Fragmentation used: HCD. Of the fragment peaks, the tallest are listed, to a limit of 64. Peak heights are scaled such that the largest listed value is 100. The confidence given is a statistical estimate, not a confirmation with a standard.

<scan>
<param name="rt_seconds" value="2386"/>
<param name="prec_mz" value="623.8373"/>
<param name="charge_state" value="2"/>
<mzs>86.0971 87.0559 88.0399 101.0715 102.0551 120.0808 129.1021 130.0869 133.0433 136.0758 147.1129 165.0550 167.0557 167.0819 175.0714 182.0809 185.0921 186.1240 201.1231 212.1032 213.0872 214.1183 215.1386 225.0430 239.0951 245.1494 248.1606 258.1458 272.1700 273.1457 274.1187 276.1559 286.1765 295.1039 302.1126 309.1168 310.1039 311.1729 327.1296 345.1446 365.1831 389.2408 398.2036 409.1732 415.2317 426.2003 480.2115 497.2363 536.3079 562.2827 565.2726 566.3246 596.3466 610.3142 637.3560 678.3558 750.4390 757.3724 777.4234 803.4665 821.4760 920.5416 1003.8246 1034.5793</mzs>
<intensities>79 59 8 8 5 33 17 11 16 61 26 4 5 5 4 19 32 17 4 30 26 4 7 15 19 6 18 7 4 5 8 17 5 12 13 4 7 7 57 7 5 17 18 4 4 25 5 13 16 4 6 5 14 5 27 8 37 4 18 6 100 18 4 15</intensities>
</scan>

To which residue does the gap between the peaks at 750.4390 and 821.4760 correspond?
A residue mass of 71.0371, that of alanine (A), matches the observed gap of 71.0370.

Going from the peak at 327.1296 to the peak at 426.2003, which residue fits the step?
gap=99.0707; residue=valine (V); residue mass=99.0684

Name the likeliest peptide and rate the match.
DPNVALTFLEK (prob. 99%)

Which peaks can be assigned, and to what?
- 86.10: L/I immonium
- 87.06: N immonium
- 88.04: a1
- 102.06: E immonium
- 120.08: F immonium
- 129.10: y1-H2O
- 130.09: y1-NH3
- 147.11: y1
- 185.09: a2
- 186.12: internal-NV-CO
- 212.10: internal-PN
- 213.09: b2
- 214.12: internal-NV
- 215.14: internal-LT
- 258.15: y2-H2O
- 276.16: y2
- 286.18: internal-ALT
- 309.12: b3-H2O
- 310.10: b3-NH3
- 311.17: internal-PNV
- 327.13: b3
- 389.24: y3
- 398.20: a4
- 409.17: b4-NH3
- 426.20: b4
- 480.21: b5-NH3
- 497.24: b5
- 536.31: y4
- 566.32: y10++
- 610.31: b6
- 637.36: y5
- 750.44: y6
- 803.47: y7-H2O
- 821.48: y7
- 920.54: y8
- 1034.58: y9

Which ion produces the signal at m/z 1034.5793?
It is y9 at m/z 1034.5793: the last 9 residues (NVALTFLEK), charge 1+.

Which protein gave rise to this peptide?
26S proteasome non-ATPase regulatory subunit 13 (PSMD13, Q9UNM6), residues 89 to 99.

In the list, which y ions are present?
y1, y2, y3, y4, y5, y6, y7, y8, y9 and y10.